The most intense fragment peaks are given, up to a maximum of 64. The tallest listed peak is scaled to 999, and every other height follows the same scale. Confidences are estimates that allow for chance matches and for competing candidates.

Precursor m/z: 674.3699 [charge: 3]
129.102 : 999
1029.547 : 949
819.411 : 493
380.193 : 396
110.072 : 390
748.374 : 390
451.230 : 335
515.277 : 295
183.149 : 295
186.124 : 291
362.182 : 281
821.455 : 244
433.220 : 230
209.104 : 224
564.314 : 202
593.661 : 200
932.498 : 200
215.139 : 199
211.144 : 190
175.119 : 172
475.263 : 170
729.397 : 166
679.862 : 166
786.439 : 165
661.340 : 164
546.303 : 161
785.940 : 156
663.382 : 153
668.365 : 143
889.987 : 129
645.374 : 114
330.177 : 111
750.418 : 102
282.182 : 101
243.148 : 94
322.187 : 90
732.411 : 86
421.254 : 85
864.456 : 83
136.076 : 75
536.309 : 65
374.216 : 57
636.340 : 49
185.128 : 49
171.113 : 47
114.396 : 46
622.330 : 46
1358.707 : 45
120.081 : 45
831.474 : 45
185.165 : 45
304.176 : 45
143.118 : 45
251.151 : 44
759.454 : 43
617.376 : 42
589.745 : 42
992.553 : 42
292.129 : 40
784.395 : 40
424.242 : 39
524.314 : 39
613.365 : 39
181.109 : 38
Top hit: EIHALVSGGKPLASWTAQR
Estimated confidence: confident
Modifications: none | Theoretical neutral mass: 2020.0854 Da | Mass error: +1.2 ppm | Source protein: Acyl-coenzyme A oxidase (ACOX3, A0ABI7Z2U2) | Location: 399-417 | Protein's organism: Felis catus | Observed mass: 2020.088 Da
Peak annotations:
ion	m/z
imm H	110.072
y1	175.119
internal HA-CO	181.109
internal PL-CO	183.149
internal AL	185.128
internal GK	186.124
internal HA	209.104
internal PL	211.144
a2	215.139
internal IH	251.151
internal PLA	282.182
internal IHA	322.187
internal SGGK	330.177
b3-H2O	362.182
y3	374.216
b3	380.193
internal HALV	421.254
b4-H2O	433.220
b4	451.230
y4	475.263
y9^2	515.277
b5-H2O	546.303
b5	564.314
y17^3	593.661
y12^2	636.340
b6-H2O	645.374
y5	661.340
b6	663.382
precursor-H2O^3	668.365
y13^2	679.862
y14^2	729.397
b7-H2O	732.411
y6	748.374
b7	750.418
y15^2	785.940
y15^2 M+1	786.439
y7	819.411
y16^2	821.455
b9	864.456
y17^2	889.987
y8	932.498
b10	992.553
y9	1029.547
y13	1358.707

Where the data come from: This sample is of Felis catus origin. Sample conditions: strain: domestic short hair; material: kidney; health: AA amyloidosis with renal failure; setting: animal shelter. The protease here was trypsin. Fragmentation: HCD; instrument: Q Exactive.